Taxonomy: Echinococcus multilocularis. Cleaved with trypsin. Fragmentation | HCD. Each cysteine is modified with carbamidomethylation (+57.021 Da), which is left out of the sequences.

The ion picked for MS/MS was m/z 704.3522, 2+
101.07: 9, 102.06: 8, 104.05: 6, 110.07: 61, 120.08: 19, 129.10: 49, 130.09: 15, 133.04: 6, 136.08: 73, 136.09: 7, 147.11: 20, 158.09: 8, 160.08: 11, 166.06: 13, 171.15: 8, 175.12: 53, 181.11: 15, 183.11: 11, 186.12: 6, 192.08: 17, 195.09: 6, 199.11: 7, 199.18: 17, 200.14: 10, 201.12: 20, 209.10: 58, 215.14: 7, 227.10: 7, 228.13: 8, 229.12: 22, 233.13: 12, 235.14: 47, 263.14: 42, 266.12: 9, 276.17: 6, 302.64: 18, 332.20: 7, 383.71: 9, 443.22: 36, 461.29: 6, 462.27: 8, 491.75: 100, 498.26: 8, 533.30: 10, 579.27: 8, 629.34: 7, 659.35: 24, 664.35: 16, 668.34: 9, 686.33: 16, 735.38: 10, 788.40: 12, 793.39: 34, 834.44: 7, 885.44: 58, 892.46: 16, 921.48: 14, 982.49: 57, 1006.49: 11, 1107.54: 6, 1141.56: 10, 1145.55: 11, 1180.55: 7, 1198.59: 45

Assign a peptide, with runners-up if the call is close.
VYYPPEGLANER
Est. probability: 0.99
Competing matches: -

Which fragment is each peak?
175.12 (y1+); 659.35 (y6+); 788.40 (y7+); 885.44 (y8+); 443.22 (y8++); 982.49 (y9+); 491.75 (y9++); 1145.55 (y10+); 263.14 (b2+); 158.09 (y1-NH3+); 235.14 (a2+); 199.11 (internal PE-CO); 227.10 (internal PE); 102.06 (immonium E); 136.08 (immonium Y)

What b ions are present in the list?
b2.

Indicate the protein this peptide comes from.
Acetyl-coenzyme A synthetase (EmuJ_000817300, A0A068YEE1), residues 6 to 17.

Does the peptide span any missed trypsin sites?
The peptide contains none.